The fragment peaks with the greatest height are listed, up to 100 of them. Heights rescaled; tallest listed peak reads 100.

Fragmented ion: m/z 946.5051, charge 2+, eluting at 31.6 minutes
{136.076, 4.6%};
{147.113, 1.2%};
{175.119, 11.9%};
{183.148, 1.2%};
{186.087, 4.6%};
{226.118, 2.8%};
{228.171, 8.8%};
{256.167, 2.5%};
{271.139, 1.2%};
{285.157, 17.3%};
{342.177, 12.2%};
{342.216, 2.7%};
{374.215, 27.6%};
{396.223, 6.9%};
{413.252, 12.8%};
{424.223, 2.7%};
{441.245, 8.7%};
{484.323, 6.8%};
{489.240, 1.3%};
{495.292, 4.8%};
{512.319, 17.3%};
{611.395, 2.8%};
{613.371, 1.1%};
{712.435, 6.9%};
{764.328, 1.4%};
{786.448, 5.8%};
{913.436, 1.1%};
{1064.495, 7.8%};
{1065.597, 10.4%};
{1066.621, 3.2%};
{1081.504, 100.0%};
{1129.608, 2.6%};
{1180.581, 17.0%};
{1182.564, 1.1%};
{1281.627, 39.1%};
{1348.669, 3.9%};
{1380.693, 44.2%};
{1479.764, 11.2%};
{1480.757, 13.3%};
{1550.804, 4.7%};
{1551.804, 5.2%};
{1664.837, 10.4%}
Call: VKNAVVTVPAYFNDAQR - 0.99
Modified residues: none | Elemental formula: C85H134N24O25 | Monoisotopic mass: 1890.9952 Da | Intensity explained: 86% | Taxon: Leishmania mexicana | Observed mass: 1890.996 Da
Ions assigned: immonium Y 136.076; y1 175.119; internal-NA 186.087; b2 228.171; internal-NAV 285.157; b3 342.216; y3 374.215; b4-NH3 396.223; b4 413.252; a5 484.323; y4 489.240; b5-NH3 495.292; b5 512.319; b6 611.395; b7 712.435; y9-NH3 1064.495; y9 1081.504; y10 1180.581; y11 1281.627; y12 1380.693; y13 1479.764; y13 M+1 1480.757; y14 1550.804; y14 M+1 1551.804; y15 1664.837

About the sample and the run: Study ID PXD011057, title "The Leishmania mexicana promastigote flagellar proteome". Material from Leishmania mexicana MHOM/GT/2001/U1103 was analysed. The study defines the protein composition of the Leishmania mexicana promastigote flagellum. Promastigotes were deflagellated by calcium shock and mechanical shearing; isolated flagella and deflagellated cell bodies were each split into detergent-soluble and detergent-insoluble fractions, and the four fractions were compared by label-free spectral index quantitation (SINQ) to find proteins enriched in each. Conditions of this sample: run type: fraction series; time: promastigote stage; material: deflagellated cell bodies; extract: detergent-soluble (1% octylglucoside supernatant); fraction: gel slice 3. The proteins underwent trypsin digestion. Mass spectrometer used: Q Exactive.